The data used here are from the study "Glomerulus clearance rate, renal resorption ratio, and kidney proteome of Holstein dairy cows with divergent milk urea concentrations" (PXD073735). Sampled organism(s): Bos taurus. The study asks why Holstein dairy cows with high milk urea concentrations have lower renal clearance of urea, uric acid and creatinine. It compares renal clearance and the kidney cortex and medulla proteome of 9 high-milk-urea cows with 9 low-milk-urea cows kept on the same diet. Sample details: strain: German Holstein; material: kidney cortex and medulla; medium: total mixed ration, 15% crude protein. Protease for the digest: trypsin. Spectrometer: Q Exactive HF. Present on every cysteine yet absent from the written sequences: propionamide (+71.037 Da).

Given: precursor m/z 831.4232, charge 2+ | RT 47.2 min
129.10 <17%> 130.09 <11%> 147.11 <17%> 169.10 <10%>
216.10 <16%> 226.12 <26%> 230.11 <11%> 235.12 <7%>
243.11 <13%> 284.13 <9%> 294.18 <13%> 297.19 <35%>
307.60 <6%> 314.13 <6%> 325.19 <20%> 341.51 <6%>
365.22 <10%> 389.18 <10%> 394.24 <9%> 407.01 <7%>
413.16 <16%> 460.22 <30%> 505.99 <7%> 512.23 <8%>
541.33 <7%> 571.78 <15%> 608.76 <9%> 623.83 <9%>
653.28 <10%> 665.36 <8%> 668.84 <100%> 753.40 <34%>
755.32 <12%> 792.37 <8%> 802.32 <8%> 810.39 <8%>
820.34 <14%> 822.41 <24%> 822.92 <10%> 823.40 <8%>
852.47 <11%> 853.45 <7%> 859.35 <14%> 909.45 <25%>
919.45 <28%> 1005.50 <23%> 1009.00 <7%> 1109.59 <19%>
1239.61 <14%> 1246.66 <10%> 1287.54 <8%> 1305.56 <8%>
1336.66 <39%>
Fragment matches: 147.11 y_1, 294.18 y_2, 365.22 y_3, 753.40 y_6, 852.47 y_7, 1109.59 y_10, 1246.66 y_11, 623.83 y_11^2, 810.39 b_8, 909.45 b_9, 129.10 y_1-H2O, 130.09 y_1-NH3, 792.37 b_8-H2O, 822.41 precursor-H2O^2, 822.92 precursor-NH3^2, 230.11 internal-GTA, 389.18 internal-PYQ
Top hit: WGTAHGSIVPYQAFK - 99%
Monoisotopic mass: 1660.8362 Da | Backbone bonds with an ion: 7 of 14 | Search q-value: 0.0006 | Protein: Succinyl-CoA:glutarate CoA-transferase (SUGCT, A0AAF6DME1) | Protein positions: 261-275